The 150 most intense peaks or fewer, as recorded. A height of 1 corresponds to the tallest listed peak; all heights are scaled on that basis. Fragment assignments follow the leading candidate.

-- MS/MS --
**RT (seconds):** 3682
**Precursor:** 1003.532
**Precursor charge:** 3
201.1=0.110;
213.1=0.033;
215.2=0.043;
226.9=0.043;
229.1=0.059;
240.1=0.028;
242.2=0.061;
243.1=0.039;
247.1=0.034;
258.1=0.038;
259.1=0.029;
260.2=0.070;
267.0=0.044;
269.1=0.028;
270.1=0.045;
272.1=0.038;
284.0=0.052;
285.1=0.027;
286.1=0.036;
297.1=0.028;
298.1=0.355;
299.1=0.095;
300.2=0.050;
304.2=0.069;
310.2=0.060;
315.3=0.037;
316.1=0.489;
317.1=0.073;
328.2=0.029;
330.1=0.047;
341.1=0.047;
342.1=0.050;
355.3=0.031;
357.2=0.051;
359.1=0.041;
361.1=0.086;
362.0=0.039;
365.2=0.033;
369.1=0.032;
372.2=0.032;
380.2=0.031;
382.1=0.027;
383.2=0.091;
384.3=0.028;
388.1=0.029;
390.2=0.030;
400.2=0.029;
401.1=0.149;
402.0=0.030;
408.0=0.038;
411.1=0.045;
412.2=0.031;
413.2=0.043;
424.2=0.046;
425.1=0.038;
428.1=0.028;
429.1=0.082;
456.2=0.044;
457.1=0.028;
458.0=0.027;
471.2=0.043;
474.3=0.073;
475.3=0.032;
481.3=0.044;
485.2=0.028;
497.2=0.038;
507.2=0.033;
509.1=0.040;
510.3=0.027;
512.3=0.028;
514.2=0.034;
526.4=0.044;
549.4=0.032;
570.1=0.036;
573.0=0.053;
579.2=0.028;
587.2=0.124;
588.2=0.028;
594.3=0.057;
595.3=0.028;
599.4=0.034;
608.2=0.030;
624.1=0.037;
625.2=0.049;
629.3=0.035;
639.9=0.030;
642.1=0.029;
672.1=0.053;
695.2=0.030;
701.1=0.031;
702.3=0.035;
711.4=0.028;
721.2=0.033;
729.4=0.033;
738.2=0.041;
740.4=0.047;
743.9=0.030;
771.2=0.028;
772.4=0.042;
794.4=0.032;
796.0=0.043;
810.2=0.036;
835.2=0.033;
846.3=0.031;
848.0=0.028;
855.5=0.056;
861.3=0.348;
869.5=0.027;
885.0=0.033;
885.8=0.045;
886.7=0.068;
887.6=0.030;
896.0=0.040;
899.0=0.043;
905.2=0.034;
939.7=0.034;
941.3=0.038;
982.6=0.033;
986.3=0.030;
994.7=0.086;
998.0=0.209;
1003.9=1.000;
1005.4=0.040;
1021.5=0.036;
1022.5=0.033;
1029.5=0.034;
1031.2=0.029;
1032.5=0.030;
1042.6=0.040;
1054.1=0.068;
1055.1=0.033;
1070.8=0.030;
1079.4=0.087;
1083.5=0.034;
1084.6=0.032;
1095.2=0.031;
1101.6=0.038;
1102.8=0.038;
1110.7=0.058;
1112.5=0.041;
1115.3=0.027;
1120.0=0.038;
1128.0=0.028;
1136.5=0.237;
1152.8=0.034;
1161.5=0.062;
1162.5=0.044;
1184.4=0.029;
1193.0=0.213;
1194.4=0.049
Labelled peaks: 260.2 is y2 +IK; 361.1 is y3 +T; 474.3 is y4 +L; 672.1 is y12^2+; 740.4 is y13^2+ +H; 1079.4 is y19^2+; 1136.5 is y20^2+ +N; 1193.0 is y21^2+ +I; 201.1 is b2 +EA; 316.1 is b3 +D; 429.1 is b4 +I; 625.2 is b6 +PV; 242.2 is y2-18; 298.1 is b3-18; 475.3 is y4 isotope
Assignment: EADIPVINGLTDKYHPC[Carbamidomethyl]QALADLLTIK
Certainty: firm, 99%
Mods: carbamidomethylation on C17; Elemental formula: C134H218N34O42S; Organism: Bacillus subtilis; Observed mass: 3007.574 Da; Stretches of unproven order: E1-A2, P5-V6, G9-Y14, P16-L23, I26-K27

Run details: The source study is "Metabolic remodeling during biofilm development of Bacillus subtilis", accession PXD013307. The sample was obtained from Bacillus subtilis subsp. subtilis NCIB 3610 = ATCC 6051 = DSM 10. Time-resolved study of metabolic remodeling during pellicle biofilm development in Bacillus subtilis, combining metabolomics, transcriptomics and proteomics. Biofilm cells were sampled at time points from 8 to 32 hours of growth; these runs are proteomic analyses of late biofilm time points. Digestion enzyme: trypsin. Fragment ions were generated by HCD. The fragment scans are low resolution (about ±0.5 m/z).